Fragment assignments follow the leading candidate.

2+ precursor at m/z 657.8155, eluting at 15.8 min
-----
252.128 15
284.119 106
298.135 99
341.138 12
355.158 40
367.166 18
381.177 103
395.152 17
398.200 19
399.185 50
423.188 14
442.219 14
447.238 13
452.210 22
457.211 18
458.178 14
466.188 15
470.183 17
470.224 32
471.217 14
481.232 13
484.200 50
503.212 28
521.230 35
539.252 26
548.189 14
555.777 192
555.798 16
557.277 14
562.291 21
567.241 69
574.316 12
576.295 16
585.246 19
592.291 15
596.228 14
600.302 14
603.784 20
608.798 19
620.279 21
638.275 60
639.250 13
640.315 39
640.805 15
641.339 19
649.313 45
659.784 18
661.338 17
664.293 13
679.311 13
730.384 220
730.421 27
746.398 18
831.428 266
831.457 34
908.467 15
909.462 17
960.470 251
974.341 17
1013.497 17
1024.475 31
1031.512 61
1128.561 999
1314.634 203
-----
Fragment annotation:
562.291  y6
730.384  y8 +AP
831.428  y9 +T
960.470  y10 +E
1031.512  y11 +A
1128.561  y12 +P
600.302  y13^2 +A
284.119  b3 +DAP
355.158  b4 +A
484.200  b5 +E
585.246  b6 +T
641.339  y7-18
1013.497  y11-18
555.777  y12-18^2
466.188  b5-18
567.241  b6-18
638.275  b7-18
649.313  prec-17^2
399.185  int(PAET)
470.224  int(PAETA)
Plausible peptides: {"DAPAETAPASASAR": "very strong, 99%"}
Molecular formula: C53H87N17O22
Mass error: -3.6 ppm
Bond coverage: 7 of 13
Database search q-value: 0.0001
Protein match: RND family efflux transporter, MFP subunit (CCNA_03300, A0A0H3CC02)
Observed mass: 1313.616 Da
Stretches of unproven order: A7-P8, A9-R14

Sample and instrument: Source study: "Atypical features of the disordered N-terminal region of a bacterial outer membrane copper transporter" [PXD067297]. The sample comes from Caulobacter vibrioides NA1000. The sample: strain: NA1000; medium: PYE. Cleaved with trypsin. These spectra were measured on timsTOF Pro.